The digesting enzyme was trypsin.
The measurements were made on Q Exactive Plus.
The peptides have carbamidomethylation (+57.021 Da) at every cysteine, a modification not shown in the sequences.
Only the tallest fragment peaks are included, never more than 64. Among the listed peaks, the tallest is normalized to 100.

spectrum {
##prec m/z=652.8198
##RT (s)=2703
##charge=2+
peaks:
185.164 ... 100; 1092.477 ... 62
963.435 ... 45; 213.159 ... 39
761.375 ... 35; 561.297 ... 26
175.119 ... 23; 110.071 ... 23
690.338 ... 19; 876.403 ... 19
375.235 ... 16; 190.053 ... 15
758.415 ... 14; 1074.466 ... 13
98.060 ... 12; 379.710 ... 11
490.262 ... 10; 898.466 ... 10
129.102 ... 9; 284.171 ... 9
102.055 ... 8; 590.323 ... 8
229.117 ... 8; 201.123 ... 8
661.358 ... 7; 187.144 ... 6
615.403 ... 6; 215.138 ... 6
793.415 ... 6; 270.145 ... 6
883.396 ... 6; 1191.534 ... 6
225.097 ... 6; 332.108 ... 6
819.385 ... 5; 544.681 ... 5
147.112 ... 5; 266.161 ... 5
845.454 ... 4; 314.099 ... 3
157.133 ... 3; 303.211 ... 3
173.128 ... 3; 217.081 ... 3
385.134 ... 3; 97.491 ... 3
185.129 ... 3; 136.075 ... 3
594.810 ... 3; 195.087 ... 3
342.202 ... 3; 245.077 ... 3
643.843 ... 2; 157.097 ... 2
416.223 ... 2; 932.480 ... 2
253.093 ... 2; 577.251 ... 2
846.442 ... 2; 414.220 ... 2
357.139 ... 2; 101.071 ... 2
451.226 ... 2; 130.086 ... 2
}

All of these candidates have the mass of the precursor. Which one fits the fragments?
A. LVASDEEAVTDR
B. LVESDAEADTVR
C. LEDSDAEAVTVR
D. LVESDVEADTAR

B, which is LVESDAEADTVR. Matched b and y ion counts: 8 for A, 11 for B, 3 for C and 8 for D.

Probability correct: 0.99
Fragment annotation: 102.06 (Imm-E), 173.13 (internal TV-28), 175.12 (y1), 185.16 (a2), 201.12 (internal TV), 213.16 (b2), 217.08 (internal ES), 229.12 (internal VE), 314.10 (internal ESD-18), 332.11 (internal ESD), 342.20 (b3), 375.24 (y3), 490.26 (y4), 561.30 (y5), 690.34 (y6), 761.38 (y7), 876.40 (y8), 963.44 (y9), 1074.47 (y10-18), 1092.48 (y10)